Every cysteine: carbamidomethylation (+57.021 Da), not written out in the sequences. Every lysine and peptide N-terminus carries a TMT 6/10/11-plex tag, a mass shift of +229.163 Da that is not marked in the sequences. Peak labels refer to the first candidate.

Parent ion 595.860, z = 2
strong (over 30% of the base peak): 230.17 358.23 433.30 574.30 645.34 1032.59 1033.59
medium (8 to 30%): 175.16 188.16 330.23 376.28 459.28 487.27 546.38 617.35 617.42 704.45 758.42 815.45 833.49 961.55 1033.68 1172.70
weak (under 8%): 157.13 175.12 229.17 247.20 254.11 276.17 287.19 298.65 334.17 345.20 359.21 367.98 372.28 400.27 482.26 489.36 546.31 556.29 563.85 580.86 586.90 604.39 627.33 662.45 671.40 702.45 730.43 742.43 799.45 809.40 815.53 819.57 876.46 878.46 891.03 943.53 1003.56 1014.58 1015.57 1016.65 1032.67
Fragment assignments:
376.28,y1
433.30,y2
546.38,y3
617.42,y4
704.45,y5
833.49,y6
358.23,b1
487.27,b2
574.30,b3
645.34,b4
758.42,b5
815.45,b6
556.29,b3-H2O
627.33,b4-H2O
330.23,a1
459.28,a2
546.31,a3
617.35,a4
730.43,a5
230.17,cleaved tag
Sequences that fit: {"QESALGK": "near certain, 99%"}
PTMs: only the fixed ones; Elemental formula: C46[13C]8H93N11[15N]2O16; Matched intensity: 63%; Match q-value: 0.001; Organism: Mus musculus

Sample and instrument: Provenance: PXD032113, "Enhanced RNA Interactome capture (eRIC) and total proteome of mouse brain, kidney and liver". Source species: Mus musculus. Organ cryosections UV-crosslinked (254 nm) or not, lysed, poly(A) RNPs captured on LNA2.T beads and RNase-eluted; SP3 digestion, TMT10plex labelling, high-pH fractionation; nano-LC C18 on Orbitrap Fusion Lumos, positive DDA. Recorded for this sample: strain: C57BL/6J; genotype: wild type. The proteins were cleaved with trypsin. Data acquired on Orbitrap Fusion Lumos.